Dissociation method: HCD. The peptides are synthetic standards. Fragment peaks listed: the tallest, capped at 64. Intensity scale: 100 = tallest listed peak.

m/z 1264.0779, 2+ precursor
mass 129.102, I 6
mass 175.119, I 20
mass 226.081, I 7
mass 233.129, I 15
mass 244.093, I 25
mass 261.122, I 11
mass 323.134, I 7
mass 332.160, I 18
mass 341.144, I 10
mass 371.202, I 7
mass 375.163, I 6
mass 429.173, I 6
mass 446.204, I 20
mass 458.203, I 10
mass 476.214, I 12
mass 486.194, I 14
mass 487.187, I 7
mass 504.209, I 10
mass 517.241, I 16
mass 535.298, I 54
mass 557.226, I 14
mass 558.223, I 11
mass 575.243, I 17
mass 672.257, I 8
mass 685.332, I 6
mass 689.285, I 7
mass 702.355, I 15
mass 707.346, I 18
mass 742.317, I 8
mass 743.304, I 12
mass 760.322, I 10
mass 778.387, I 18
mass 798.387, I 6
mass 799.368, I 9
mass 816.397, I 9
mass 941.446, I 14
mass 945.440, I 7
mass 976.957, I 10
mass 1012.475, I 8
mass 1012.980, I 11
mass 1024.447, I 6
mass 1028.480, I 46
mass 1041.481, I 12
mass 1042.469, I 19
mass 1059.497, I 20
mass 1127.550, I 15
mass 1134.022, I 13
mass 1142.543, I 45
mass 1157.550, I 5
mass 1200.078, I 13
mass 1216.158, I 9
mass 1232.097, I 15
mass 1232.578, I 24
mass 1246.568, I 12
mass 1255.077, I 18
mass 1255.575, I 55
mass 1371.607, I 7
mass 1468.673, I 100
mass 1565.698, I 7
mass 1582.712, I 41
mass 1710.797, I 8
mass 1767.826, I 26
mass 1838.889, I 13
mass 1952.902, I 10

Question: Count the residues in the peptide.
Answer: Number of residues: 23.

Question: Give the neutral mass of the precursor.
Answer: That works out to 2526.141 Da: (m/z − 1.00728) × 2.

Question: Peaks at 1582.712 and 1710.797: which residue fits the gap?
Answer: The peaks are 128.085 apart, matching lysine (K) with residue mass 128.095.

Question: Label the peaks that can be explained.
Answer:
- y1, 175.119
- y4, 535.298
- y6, 707.346
- y7, 778.387
- y8, 941.446
- y9, 1028.480
- y10, 1127.550
- y12, 1371.607
- y13, 1468.673
- y14, 1582.712
- y15, 1710.797
- y16, 1767.826
- y17, 1838.889
- y18, 1952.902
- y18(2+), 976.957
- y19(2+), 1012.475
- y21(2+), 1142.543
- b2, 244.093
- b3, 341.144
- b4, 504.209
- b5, 575.243
- b6, 689.285
- b7, 760.322
- b9, 945.440
- b10, 1059.497
- y14-NH3, 1565.698
- y21-NH3(2+), 1134.022
- b2-H2O, 226.081
- b3-H2O, 323.134
- b4-H2O, 486.194
- b4-NH3, 487.187
- b5-H2O, 557.226
- b5-NH3, 558.223
- b6-NH3, 672.257
- b7-H2O, 742.317
- b7-NH3, 743.304
- b10-H2O, 1041.481
- b10-NH3, 1042.469
- a4, 476.214
- precursor-H2O(2+), 1255.077
- precursor-NH3(2+), 1255.575
- int. PY-CO, 233.129
- int. PY, 261.122
- int. PYA, 332.160
- int. NAGK, 371.202
- int. NPY, 375.163
- int. NPYA, 446.204
- int. PYANA, 517.241
- y19(2+) iso1, 1012.980

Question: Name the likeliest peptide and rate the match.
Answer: ENPYANAGKNPDEVSYAGDNFVR
ID confidence: 99%